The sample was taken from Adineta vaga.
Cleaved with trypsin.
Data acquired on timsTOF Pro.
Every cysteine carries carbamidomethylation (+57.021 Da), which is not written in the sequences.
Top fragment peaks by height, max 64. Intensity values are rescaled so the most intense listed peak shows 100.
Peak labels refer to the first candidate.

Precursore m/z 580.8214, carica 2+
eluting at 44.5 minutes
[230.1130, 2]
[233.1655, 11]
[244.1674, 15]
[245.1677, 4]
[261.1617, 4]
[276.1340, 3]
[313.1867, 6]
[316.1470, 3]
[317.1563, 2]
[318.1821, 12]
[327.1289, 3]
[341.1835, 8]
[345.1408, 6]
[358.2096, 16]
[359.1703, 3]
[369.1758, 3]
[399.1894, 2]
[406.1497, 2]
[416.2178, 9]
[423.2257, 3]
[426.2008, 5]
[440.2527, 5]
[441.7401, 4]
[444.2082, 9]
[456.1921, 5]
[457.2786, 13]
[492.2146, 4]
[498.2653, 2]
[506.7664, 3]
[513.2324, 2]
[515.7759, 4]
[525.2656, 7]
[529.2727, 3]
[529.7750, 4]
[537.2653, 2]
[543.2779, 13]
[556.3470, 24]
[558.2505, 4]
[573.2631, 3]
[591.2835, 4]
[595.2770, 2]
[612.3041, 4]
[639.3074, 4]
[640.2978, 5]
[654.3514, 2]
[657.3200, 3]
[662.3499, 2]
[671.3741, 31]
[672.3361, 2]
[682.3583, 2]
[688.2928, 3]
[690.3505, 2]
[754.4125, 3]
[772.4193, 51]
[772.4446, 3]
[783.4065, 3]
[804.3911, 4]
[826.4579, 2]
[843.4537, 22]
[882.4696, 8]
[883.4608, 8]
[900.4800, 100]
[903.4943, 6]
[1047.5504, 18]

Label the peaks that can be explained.
244.1674 -> y2; 358.2096 -> y3; 457.2786 -> y4; 556.3470 -> y5; 671.3741 -> y6; 772.4193 -> y7; 843.4537 -> y8; 900.4800 -> y9; 1047.5504 -> y10; 261.1617 -> b2; 318.1821 -> b3; 341.1835 -> y3-NH3; 440.2527 -> y4-NH3; 654.3514 -> y6-NH3; 754.4125 -> y7-H2O; 882.4696 -> y9-H2O; 883.4608 -> y9-NH3; 441.7401 -> y9-H2O^2; 233.1655 -> a2; 230.1130 -> GAT internal; 276.1340 -> FGA internal; 313.1867 -> VVN internal; 345.1408 -> GATD internal

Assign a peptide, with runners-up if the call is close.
{"LFGATDVVNPK": "99%"}

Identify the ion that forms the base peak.
m/z 900.4800, ion y9, the last 9 residues (GATDVVNPK), charge 1+.

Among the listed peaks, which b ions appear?
b2 and b3.

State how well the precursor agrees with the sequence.
The calculated m/z is 580.8191, so the error is +3.9 ppm.